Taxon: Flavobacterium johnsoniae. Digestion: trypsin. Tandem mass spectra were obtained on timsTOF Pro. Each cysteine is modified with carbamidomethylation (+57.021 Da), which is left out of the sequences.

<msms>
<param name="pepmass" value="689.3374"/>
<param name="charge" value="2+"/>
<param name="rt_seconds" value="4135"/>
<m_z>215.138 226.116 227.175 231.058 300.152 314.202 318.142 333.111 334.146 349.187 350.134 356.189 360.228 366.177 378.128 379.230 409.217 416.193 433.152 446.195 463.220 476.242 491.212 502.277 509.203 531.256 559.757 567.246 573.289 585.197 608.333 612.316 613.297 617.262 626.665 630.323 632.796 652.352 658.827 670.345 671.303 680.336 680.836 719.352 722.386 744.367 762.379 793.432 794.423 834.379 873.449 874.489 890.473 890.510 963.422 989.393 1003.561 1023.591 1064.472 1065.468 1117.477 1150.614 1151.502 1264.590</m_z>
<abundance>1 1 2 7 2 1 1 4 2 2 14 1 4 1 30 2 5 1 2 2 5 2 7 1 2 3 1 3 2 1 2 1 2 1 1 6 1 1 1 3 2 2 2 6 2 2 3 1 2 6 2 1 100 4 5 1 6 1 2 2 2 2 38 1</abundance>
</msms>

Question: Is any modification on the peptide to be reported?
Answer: Negative.

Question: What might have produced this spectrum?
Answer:
#1 LISTEDFYSFR (99%)

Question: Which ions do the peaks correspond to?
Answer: 227.18 b2; 409.22 y3; 567.25 y9-H2O++; 632.80 y10++; 680.34 prec-H2O++; 680.84 prec-H2O++ 13C; 719.35 y5; 834.38 y6; 963.42 y7; 1064.47 y8; 1065.47 y8 13C; 1151.50 y9; 1264.59 y10

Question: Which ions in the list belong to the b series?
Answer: b2.

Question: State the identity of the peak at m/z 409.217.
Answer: The ion y3 gives the peak at m/z 409.217; it corresponds to the last 3 residues (SFR), charge 1+.

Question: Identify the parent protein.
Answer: Predicted glycosyl hydrolase, GH43/DUF377 family (SAMN05444388_103154, A0A1M5KP20), residues 307 to 317 (shared; other genes: 1).